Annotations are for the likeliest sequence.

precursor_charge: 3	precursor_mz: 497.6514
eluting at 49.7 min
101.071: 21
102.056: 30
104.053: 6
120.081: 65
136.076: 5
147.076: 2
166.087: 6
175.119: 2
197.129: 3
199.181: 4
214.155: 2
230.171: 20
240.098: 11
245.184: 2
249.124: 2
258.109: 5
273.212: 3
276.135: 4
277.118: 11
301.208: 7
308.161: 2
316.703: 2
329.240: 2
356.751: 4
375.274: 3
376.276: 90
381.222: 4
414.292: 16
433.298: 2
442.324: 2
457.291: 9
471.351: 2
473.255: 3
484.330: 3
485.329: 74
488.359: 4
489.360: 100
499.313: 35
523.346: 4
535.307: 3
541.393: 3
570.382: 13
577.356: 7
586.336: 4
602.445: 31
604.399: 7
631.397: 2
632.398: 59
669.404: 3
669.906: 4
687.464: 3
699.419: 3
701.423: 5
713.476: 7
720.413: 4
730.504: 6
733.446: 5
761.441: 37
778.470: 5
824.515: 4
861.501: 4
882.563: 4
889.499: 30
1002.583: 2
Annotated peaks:
- y1 +K[+229.1629], 376.28
- y2 +L, 489.36
- y2++, 245.18
- y3 +L, 602.45
- y4 +Q, 730.50
- b1 +[+229.1629]-A, 301.21
- b2 +L, 414.29
- b3 +A, 485.33
- b4 +F, 632.40
- b5 +E, 761.44
- b6 +Q, 889.50
- b7 +L, 1002.58
- y2-H2O, 471.35
- y4-NH3, 713.48
- a1, 273.21
- a4, 604.40
- a5, 733.45
- a6, 861.50
- int EQ-H2O, 240.10
- int FE-CO, 249.12
- int EQ, 258.11
- int FE, 277.12
- immonium Q, 101.07
- immonium E, 102.06
- immonium F, 120.08
- whole tag, 230.17
Assignment: [+229.1629]-ALAFEQLLK[+229.1629]
Reliability: 55%
Also possible: [+229.1629]-ALAFEQIIK[+229.1629] (45%)
Mass alone cannot separate the I and L versions.
Precursor neutral mass: 1489.932 Da

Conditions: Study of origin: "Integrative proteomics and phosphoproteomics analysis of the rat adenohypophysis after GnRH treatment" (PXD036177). The sample material stems from Rattus norvegicus. Sample details: material: adenohypophysis; multiplexed conditions: negative control and GnRH (gonadorelin) treated. Digestion: trypsin. Recorded with HCD fragmentation (instrument: Q Exactive HF).